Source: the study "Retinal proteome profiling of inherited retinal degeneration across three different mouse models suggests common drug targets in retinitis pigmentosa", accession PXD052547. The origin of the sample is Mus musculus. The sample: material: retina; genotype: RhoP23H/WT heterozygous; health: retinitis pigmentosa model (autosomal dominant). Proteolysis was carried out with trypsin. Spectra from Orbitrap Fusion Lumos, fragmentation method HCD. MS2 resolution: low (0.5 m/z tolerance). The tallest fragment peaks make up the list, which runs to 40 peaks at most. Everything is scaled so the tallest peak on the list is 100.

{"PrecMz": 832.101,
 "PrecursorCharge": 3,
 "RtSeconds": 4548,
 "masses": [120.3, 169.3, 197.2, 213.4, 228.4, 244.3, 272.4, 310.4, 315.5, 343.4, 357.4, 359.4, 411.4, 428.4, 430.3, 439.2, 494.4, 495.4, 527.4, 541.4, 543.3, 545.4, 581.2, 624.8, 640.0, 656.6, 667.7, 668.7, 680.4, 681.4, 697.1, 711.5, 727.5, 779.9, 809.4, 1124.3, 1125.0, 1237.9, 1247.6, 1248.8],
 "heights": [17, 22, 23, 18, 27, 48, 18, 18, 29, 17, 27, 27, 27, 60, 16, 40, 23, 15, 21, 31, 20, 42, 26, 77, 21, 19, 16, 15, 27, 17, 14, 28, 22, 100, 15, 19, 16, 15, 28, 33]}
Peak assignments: 494.4 [y_4]; 667.7 [y_12^2+]; 439.2 [b_8^2+]; 545.4 [b_10^2+]; 581.2 [b_11^2+]; 197.2 [a_2]; 809.4 [y_7 or y_15^2+]; 1247.6 [y_11 or b_12]
Candidates, best first:
1. SHLVN(deam)EVPVLASPDLLSEVSEMK: 45%